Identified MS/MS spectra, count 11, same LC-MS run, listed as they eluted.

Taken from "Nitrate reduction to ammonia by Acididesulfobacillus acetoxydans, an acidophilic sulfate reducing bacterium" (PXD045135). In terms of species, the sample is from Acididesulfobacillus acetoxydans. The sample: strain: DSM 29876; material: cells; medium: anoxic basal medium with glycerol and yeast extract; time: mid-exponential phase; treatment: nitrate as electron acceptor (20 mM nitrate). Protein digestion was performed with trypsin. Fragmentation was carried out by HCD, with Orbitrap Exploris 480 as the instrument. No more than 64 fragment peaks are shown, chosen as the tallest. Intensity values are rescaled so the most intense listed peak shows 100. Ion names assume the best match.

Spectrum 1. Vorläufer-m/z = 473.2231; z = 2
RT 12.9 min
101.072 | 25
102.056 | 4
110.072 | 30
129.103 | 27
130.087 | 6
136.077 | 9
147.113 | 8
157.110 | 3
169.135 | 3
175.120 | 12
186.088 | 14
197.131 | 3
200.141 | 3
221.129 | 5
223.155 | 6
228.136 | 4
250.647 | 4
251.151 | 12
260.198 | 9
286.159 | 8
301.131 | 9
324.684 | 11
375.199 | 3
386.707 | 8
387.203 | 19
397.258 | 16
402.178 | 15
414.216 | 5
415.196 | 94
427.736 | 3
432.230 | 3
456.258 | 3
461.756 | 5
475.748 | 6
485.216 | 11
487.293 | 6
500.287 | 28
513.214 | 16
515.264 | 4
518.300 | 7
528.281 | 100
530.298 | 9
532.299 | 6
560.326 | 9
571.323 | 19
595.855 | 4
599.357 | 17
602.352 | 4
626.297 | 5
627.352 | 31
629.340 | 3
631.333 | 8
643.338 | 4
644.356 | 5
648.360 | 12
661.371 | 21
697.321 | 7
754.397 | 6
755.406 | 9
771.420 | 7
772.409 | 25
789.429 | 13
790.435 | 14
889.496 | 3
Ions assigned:
- 175.120: y_1
- 697.321: y_5
- 157.110: y_1-H2O
- 221.129: a_2
- 102.056: immonium E
- 136.077: immonium Y
Match: TFEEYTR
How sure: probable
Alternatives: -
Bonds covered: 2 of 6
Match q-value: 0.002
Measured neutral mass: 944.432 Da
Order taken from the database: T1-F2, E3-T6
Probably mixed in: REEIVQTYHLK, charge 3, m/z 472.60; its peaks: y_1 147.113, y_2 260.198, y_3 397.258, b_3 415.196, b_4 528.281, y_5 661.371, b_6 755.406, y_6 789.429

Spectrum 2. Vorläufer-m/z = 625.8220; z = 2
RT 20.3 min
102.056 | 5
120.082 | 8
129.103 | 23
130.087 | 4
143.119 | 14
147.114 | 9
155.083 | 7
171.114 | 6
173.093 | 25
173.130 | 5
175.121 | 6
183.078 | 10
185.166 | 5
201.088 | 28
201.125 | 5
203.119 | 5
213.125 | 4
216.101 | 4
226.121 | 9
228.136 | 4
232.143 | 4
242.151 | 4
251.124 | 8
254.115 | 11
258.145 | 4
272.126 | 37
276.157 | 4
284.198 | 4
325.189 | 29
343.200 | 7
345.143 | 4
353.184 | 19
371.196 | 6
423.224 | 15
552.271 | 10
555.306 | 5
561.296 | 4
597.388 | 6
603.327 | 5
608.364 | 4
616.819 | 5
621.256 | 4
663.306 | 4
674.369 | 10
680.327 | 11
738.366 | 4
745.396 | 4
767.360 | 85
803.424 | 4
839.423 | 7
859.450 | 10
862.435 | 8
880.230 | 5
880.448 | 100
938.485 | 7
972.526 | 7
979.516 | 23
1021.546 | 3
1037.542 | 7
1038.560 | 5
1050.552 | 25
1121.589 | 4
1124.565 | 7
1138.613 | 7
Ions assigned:
- 147.114: y_1
- 276.157: y_2
- 423.224: y_3
- 552.271: y_4
- 680.327: y_5
- 767.360: y_6
- 880.448: y_7
- 979.516: y_8
- 1050.552: y_9
- 1121.589: y_10
- 561.296: y_10++
- 201.088: b_2
- 272.126: b_3
- 371.196: b_4
- 129.103: y_1-H2O
- 130.087: y_1-NH3
- 258.145: y_2-H2O
- 663.306: y_5-NH3
- 862.435: y_7-H2O
- 183.078: b_2-H2O
- 254.115: b_3-H2O
- 353.184: b_4-H2O
- 102.056: a_1
- 173.093: a_2
- 343.200: a_4
- 616.819: precursor-H2O++
- 143.119: int AV-CO
- 171.114: int AV
- 173.130: int LS-CO
- 201.125: int LS
- 216.101: int SQ
- 242.151: int AAV
- 284.198: int AVL
- 345.143: int SQE
- 120.082: immonium F
Match: EAAVLSQEFEK
How sure: confident
Alternatives: -
Bonds covered: 10 of 10
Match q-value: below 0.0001
Measured neutral mass: 1249.629 Da
Order taken from the database: none

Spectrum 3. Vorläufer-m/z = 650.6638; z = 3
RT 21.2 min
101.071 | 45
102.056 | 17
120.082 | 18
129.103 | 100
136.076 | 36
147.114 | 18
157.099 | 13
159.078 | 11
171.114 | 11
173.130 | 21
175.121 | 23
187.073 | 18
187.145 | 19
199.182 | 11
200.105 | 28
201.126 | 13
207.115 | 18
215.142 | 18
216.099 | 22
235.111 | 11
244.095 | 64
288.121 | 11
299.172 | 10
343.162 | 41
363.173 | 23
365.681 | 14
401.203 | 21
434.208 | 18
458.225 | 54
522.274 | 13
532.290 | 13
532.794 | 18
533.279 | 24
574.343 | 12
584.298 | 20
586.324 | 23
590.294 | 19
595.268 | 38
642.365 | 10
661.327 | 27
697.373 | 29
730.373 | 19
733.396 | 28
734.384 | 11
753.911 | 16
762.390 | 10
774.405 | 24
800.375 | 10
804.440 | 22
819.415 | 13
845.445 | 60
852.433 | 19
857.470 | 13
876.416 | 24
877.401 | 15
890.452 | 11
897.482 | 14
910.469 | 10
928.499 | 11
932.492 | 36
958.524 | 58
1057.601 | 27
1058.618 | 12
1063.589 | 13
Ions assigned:
- 458.225: y_5
- 586.324: y_6
- 733.396: y_7
- 804.440: y_8
- 932.492: y_10
- 235.111: b_2
- 363.173: b_3
- 434.208: b_4
- 533.279: b_5
- 661.327: b_6
- 819.415: b_8
- 890.452: b_9
- 187.073: y_2-H2O
- 244.095: y_3-H2O
- 343.162: y_4-H2O
- 857.470: y_9-H2O
- 522.274: y_11-NH3++
- 730.373: b_7-H2O
- 207.115: a_2
- 200.105: int GAA
- 101.071: immonium Q
- 102.056: immonium E
- 120.082: immonium F
- 136.076: immonium Y
Match: YAQAVQSAAQGAAFKPVGEG
How sure: confident
Alternatives: -
Bonds covered: 12 of 19
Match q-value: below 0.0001
Measured neutral mass: 1948.970 Da
Order taken from the database: Y1-A2, S7-A8, G11-A12, P16-G20

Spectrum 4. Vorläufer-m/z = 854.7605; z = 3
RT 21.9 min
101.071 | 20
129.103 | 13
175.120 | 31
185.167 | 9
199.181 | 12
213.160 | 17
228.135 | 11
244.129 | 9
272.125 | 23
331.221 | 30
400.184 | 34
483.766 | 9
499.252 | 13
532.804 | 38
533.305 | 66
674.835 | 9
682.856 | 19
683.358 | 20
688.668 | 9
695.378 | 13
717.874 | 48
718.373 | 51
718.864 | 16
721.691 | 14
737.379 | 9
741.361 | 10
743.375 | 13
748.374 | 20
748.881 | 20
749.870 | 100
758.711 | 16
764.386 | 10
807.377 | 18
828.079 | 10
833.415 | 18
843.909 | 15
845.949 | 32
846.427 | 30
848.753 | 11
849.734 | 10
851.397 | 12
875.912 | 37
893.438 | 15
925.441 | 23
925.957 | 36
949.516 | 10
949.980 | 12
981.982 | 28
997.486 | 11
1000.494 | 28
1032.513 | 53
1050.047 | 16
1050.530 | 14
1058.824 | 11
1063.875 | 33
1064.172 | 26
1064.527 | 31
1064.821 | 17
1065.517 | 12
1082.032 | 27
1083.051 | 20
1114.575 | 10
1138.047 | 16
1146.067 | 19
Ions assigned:
- 175.120: y_1
- 331.221: y_2
- 749.870: y_12++
- 807.377: y_13++
- 875.912: y_14++
- 925.441: y_15++
- 981.982: y_16++
- 1032.513: y_17++
- 1082.032: y_18++
- 1146.067: y_19++
- 764.386: y_19+++
- 272.125: b_3
- 400.184: b_4
- 499.252: b_5
- 949.516: b_9
- 1064.527: b_10
- 893.438: b_16++
- 741.361: y_12-NH3++
- 843.909: y_14-CH4SO++
- 1050.047: y_18-CH4SO++
- 695.378: b_7-H2O
- 244.129: a_3
- 848.753: precursor-H2O+++
- 101.071: immonium Q
Match: DGVQVTLVHDPENPHFM[Oxidation]ALDRR
How sure: confident
Alternatives: -
Bonds covered: 11 of 21
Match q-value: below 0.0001
Measured neutral mass: 2561.260 Da
Order taken from the database: D1-V3, P11-F16, M17-D20

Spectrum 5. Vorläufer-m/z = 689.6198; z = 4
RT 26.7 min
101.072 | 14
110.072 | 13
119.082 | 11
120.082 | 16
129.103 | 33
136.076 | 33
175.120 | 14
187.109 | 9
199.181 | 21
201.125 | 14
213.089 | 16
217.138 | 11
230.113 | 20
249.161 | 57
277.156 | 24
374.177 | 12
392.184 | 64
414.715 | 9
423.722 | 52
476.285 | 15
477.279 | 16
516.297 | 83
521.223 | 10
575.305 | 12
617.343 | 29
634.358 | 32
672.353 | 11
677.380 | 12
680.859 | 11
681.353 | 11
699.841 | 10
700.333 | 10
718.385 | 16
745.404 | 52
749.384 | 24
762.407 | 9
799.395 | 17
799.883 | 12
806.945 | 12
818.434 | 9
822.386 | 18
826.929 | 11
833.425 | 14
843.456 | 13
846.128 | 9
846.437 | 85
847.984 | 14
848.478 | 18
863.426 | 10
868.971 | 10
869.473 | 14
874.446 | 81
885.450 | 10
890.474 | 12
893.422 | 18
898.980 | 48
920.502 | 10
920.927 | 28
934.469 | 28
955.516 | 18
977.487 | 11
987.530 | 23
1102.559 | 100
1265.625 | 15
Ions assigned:
- 175.120: y_1
- 476.285: y_4
- 634.358: y_6
- 749.384: y_7
- 846.437: y_8
- 423.722: y_8++
- 868.971: y_17++
- 230.113: b_2
- 890.474: b_8
- 898.980: b_17++
- 955.516: b_18++
- 414.715: y_8-H2O++
- 213.089: b_2-NH3
- 1102.559: b_10-H2O
- 101.072: immonium Q
- 110.072: immonium H
- 120.082: immonium F
- 869.473: y_17++ 13C
Match: TQSKQLGFETIALHGGQIPDSATLSR
How sure: probable
Alternatives: -
Bonds covered: 9 of 25
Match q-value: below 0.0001
Measured neutral mass: 2754.450 Da
Order taken from the database: T1-Q2, S3-F8, T10-Q17, S21-A22, T23-S25

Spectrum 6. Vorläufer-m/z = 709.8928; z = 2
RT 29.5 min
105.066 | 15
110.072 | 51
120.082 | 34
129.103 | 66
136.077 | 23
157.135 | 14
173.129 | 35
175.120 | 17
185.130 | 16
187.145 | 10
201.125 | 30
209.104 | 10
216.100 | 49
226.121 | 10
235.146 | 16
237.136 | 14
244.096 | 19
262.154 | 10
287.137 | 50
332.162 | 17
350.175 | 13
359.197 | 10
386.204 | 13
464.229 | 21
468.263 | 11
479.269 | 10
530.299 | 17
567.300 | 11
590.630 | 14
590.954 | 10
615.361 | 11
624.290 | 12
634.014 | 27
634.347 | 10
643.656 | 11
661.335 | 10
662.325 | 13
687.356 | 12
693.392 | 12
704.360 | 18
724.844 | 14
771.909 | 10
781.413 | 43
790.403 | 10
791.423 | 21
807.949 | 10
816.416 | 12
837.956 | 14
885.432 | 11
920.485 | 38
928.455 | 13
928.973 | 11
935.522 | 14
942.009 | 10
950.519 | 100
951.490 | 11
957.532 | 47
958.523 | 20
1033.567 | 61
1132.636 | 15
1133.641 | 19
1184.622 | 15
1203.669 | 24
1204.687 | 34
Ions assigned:
- 175.120: y_1
- 920.485: y_8
- 1033.567: y_9
- 1132.636: y_10
- 1203.669: y_11
- 216.100: b_2
- 287.137: b_3
- 386.204: b_4
- 120.082: immonium F
- 1133.641: y_10 13C
Match: SQAVLEEGIVFAR
How sure: probable
Alternatives: -
Bonds covered: 5 of 12
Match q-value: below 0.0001
Measured neutral mass: 1417.771 Da
Order taken from the database: S1-Q2, E6-A12

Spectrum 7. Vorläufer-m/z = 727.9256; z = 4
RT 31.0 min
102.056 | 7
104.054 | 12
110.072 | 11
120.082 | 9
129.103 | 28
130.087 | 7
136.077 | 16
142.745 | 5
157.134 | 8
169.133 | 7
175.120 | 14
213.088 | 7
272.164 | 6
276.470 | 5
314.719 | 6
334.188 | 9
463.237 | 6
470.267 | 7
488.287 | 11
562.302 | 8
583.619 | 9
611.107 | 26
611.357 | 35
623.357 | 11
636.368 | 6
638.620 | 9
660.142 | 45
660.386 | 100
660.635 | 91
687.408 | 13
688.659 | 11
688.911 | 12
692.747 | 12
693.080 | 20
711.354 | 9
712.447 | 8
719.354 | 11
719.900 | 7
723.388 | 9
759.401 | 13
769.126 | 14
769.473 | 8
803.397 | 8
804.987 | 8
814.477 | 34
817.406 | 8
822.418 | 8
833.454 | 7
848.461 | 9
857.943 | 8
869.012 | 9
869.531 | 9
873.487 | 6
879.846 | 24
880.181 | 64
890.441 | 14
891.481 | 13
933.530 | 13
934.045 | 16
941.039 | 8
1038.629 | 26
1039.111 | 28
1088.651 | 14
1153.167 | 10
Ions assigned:
- 175.120: y_1
- 488.287: y_4
- 687.408: y_6
- 712.447: y_12++
- 869.012: y_15++
- 933.530: y_16++
- 660.386: y_17+++
- 1038.629: y_18++
- 692.747: y_18+++
- 814.477: y_21+++
- 879.846: y_23+++
- 272.164: b_3
- 833.454: b_8
- 470.267: y_4-H2O
- 334.188: int PVH
- 562.302: int PVHEV
- 102.056: immonium E
- 110.072: immonium H
- 693.080: y_18+++ 13C
- 880.181: y_23+++ 13C
Match: TGIPVHEVPLEEALKREPLLAKEALR
How sure: probable
Alternatives: -
Bonds covered: 10 of 25
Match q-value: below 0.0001
Measured neutral mass: 2907.673 Da
Order taken from the database: T1-I3, P4-V5, H6-V8, E12-L14, K15-L20, A21-K22, E23-L25

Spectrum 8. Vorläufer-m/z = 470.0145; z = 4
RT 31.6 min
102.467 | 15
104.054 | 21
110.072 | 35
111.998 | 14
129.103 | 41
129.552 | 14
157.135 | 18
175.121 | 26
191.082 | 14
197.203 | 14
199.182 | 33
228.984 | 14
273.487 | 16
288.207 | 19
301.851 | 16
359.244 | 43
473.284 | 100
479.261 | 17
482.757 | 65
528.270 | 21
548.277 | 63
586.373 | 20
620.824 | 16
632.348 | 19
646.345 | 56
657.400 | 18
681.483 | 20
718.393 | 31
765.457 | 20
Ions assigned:
- 175.121: y_1
- 288.207: y_2
- 359.244: y_3
- 473.284: y_4
- 586.373: y_5
- 482.757: b_8++
- 548.277: b_9++
- 646.345: b_11++
- 765.457: y_7-NH3
- 104.054: immonium M
- 110.072: immonium H
Match: KIDWVANHMPVLNALR
How sure: probable
Alternatives: -
Bonds covered: 7 of 15
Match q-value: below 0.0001
Measured neutral mass: 1876.029 Da
Order taken from the database: K1-H8, P10-V11

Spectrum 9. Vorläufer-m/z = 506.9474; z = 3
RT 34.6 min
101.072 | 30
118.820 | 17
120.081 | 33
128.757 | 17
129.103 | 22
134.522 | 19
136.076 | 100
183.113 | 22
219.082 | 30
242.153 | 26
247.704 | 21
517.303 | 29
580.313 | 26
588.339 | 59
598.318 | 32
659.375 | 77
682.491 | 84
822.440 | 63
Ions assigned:
- 517.303: y_4
- 588.339: y_5
- 659.375: y_6
- 822.440: y_7
- 598.318: b_5
- 129.103: y_1-H2O
- 580.313: b_5-H2O
- 242.153: int LQ
- 101.072: immonium Q
- 136.076: immonium Y
Match: EVLQQVYAALQEK
How sure: probable
Alternatives: -
Bonds covered: 5 of 12
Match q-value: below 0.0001
Measured neutral mass: 1517.820 Da
Order taken from the database: E1-Q5, L10-K13

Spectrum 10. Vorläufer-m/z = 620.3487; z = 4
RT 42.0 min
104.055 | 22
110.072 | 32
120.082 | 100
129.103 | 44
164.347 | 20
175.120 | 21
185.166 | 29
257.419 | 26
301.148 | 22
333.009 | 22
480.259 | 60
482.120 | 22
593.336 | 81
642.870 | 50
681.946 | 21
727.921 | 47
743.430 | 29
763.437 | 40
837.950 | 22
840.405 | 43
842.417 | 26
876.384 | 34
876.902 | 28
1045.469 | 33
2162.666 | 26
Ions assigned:
- 175.120: y_1
- 743.430: y_6
- 593.336: y_11++
- 642.870: y_12++
- 727.921: y_14++
- 763.437: y_15++
- 840.405: b_8
- 110.072: immonium H
- 120.082: immonium F
Match: FLNGHGDVIAGLVAGGKELIDQVR
How sure: probable
Alternatives: -
Bonds covered: 7 of 23
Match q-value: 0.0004
Measured neutral mass: 2477.366 Da
Order taken from the database: F1-V8, G11-L12, A14-E18, L19-V23

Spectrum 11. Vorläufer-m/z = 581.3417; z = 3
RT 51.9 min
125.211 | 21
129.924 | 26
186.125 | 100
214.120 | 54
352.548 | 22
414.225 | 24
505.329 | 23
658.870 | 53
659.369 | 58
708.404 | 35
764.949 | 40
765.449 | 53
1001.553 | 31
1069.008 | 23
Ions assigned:
- 659.369: y_5
- 1001.553: y_8
- 658.870: y_11++
- 708.404: y_12++
- 764.949: y_13++
- 214.120: b_2
- 414.225: y_3-H2O
- 186.125: a_2
- 765.449: y_13++ 13C
Match: NVLVTTIDKVLNWAR
How sure: probable
Alternatives: -
Bonds covered: 5 of 14
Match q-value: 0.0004
Measured neutral mass: 1741.003 Da
Order taken from the database: N1-V2, T5-I7, D8-V10, L11-R15